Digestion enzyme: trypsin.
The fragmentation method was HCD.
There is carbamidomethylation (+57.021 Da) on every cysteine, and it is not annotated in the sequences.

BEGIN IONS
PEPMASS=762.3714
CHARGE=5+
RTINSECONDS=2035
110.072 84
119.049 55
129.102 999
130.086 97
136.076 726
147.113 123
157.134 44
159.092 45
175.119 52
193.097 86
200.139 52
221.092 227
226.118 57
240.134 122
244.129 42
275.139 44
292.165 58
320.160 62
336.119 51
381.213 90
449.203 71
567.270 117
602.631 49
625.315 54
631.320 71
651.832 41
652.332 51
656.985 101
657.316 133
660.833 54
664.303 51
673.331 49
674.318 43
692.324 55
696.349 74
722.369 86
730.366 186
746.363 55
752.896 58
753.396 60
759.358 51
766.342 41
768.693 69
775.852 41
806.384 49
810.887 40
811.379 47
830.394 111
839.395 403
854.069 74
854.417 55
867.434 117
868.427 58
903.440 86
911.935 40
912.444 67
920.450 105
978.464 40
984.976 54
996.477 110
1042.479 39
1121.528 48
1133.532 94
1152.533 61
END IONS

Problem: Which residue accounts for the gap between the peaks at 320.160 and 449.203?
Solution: The distance between the peaks is 129.043, which fits the residue mass of glutamate (E), 129.043.

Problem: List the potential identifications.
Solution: YGVEKDKWDKAALGYDYKGETEKHESQRDYAK (99%)

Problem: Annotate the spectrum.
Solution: 147.11 is y1, 381.21 is y3, 867.43 is y7, 996.48 is y8, 1133.53 is y9, 567.27 is y9^2, 631.32 is y10^2, 746.36 is y12^2, 810.89 is y13^2, 839.40 is y14^2, 903.44 is y15^2, 602.63 is y15^3, 984.98 is y16^2, 656.99 is y16^3, 1042.48 is y17^2, 1152.53 is y19^2, 768.69 is y19^3, 806.38 is y20^3, 221.09 is b2, 320.16 is b3, 449.20 is b4, 692.32 is b6, 1121.53 is b9, 625.32 is b10^2, 660.83 is b11^2, 696.35 is b12^2, 752.90 is b13^2, 920.45 is b16^2, 129.10 is y1-18, 130.09 is y1-17, 200.14 is y2-18, 978.46 is y8-18, 830.39 is y14-18^2, 674.32 is b6-18, 651.83 is b11-18^2, 854.42 is b15-17^2, 911.94 is b16-17^2, 193.10 is a2, 292.17 is a3, 244.13 is internal KD, 336.12 is internal GYD, 110.07 is immonium H, 136.08 is immonium Y, 159.09 is immonium W, 652.33 is b11-18^2 isotope, 657.32 is y16^3 isotope, 753.40 is b13^2 isotope, 912.44 is b16-17^2 isotope